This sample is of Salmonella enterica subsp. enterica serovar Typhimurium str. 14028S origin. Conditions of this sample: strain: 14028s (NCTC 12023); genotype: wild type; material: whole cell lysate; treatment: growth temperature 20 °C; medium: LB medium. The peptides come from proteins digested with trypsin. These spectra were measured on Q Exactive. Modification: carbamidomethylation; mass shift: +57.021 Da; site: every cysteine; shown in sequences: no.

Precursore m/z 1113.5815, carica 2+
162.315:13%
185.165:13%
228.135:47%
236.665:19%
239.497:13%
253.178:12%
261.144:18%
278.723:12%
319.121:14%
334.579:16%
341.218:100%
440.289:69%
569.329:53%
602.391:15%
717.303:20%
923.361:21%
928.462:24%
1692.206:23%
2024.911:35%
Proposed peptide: (carb)-AILVESGQPVEFDEPLVVIE
Estimated confidence: low, 40%
Measured neutral mass: 2225.148 Da
Marked peaks:
mz,ion
341.22,b3+
440.29,b4+
569.33,b5+
228.14,b2+
261.14,y2+